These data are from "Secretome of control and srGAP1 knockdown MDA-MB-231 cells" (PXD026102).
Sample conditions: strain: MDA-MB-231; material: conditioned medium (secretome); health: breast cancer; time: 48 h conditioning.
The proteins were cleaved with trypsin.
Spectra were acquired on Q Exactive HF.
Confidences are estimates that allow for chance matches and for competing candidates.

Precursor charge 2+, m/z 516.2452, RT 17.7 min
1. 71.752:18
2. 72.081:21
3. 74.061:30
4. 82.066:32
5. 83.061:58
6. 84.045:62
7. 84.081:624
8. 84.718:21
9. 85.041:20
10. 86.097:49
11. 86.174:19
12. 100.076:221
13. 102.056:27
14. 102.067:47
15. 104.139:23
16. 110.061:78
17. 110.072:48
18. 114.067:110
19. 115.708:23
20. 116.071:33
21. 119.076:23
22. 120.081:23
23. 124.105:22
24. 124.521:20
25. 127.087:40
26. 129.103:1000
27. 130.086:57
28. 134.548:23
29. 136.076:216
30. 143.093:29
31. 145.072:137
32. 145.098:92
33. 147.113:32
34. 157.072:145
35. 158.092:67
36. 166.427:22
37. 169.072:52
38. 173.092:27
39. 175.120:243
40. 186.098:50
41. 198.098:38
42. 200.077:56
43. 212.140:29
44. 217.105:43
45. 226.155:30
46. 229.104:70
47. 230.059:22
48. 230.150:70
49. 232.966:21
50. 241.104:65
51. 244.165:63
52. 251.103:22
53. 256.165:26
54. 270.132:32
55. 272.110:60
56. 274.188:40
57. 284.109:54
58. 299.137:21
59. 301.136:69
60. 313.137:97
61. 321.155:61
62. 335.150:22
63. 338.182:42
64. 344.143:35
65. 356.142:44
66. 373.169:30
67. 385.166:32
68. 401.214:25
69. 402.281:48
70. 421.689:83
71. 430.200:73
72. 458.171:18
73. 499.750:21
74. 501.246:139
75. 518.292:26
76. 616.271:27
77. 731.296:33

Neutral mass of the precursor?
1030.476 Da, obtained as 2 × (m/z − 1.00728).

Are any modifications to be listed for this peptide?
None.

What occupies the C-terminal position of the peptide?
Arginine, written R.

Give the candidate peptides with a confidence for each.
ATKDDYYR, 0.99

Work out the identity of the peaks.
immonium T 74.061, immonium K-17 84.081, immonium Y 136.076, a2 145.098, y1-17 158.092, b2 173.092, y1 175.120, y2-17 321.155, y2 338.182, y6-17^2 421.689, y6^2 430.200, y3 501.246, y4 616.271, y5 731.296

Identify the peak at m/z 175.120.
At m/z 175.120 the ion is y1, which denotes the last residue (R), charge 1+.

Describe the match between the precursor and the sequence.
The m/z calculates to 516.2433, so the error is +3.8 ppm.

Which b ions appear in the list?
b2.

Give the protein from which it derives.
Cystatin-SN (CST1, P01037), residues 58 to 65.